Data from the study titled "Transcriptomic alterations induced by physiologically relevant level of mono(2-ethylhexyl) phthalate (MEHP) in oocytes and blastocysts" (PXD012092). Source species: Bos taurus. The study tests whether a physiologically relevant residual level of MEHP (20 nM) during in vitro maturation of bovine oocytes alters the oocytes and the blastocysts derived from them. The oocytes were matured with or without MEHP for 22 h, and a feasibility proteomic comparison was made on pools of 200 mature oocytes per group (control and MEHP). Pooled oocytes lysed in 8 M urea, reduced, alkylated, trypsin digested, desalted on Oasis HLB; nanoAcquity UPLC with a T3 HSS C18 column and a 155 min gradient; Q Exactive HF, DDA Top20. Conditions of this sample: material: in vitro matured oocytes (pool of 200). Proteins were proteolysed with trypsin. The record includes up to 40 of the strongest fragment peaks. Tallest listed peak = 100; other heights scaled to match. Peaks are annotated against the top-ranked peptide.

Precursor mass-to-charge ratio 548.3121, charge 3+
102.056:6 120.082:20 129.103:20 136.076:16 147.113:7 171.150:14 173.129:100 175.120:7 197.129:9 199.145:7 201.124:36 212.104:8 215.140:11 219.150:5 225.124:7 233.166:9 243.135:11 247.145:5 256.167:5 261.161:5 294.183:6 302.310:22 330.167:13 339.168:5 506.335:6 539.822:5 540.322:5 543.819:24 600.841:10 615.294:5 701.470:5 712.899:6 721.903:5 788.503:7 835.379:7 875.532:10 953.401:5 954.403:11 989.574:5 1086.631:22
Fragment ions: Imm-E (102.056), y1-H2O (129.103), y1 (147.113), a2 (173.129), b2 (201.124), internal NP (212.104), internal LE-CO (215.140), internal LE-H2O (225.124), internal LE (243.135), b3 (330.167), y10^2 (543.819), y11^2 (600.841), y6 (701.470), y13-H2O^2 (712.899), y13^2 (721.903), y7 (788.503), y8 (875.532), y9 (989.574), y10 (1086.631)
Interpretation: SLELNPNSSTALLRK - 0.99
Mods: none; Molecular formula: C70H123N21O24; Monoisotopic mass: 1641.9050 Da; Precursor mass error: +5.8 ppm; Matched intensity: 64%; Bonds covered: 9 of 14; Source protein: Protein SGT1 homolog (SUGT1, Q2KIK0); Location: 72-86; Measured neutral mass: 1641.914 Da; Residues the ladder does not order: S1-L2, T10-R14